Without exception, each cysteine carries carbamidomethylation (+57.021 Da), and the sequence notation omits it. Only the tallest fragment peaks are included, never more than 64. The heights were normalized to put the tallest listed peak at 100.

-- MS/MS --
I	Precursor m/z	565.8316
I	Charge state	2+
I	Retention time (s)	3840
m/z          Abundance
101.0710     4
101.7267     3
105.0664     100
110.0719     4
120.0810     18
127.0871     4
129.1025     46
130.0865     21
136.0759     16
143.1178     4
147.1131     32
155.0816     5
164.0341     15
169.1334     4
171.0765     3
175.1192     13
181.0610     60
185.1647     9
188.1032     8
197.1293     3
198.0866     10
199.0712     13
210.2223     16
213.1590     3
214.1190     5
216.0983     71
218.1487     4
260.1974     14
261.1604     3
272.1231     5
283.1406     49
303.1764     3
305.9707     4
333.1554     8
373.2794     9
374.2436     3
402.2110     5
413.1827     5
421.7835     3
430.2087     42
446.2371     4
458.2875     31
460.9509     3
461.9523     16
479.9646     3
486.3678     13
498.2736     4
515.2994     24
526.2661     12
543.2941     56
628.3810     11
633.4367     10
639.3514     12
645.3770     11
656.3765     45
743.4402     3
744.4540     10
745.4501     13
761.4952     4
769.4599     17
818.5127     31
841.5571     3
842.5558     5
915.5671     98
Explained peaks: y8 = 915.5671, b2 = 216.0983, internal PGQFI = 543.2941, internal QPG = 283.1406, y1-H2O = 129.1025, internal PGQFII = 656.3765, internal PGQF = 430.2087, y1 = 147.1131, y8++ = 458.2875, y7 = 818.5127, y1-NH3 = 130.0865, imm. F = 120.0810, y2 = 260.1974, y4 = 486.3678, b2-NH3 = 199.0712, b2-H2O = 198.0866, y5 = 633.4367, y3 = 373.2794, a2 = 188.1032, internal GQF = 333.1554, internal GQFI = 446.2371, y6 = 761.4952, imm. Q = 101.0710, internal FII = 374.2436
Best match: SQPGQFIIIK - 99%
Modifications: none
Theoretical neutral mass: 1129.6495 Da
Precursor mass error: -0.8 ppm
Cleavages seen: 8 of 9
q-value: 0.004
Neutral mass: 1129.649 Da
Cleavage: one end was not made by the enzyme

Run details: The sample under study is from Clostridioides difficile 630. Recorded for this sample: strain: 630; material: spores; extract: total spore proteins, urea 8 M. Protein digestion was performed with trypsin. Acquisition details: instrument Q Exactive HF, fragmentation HCD.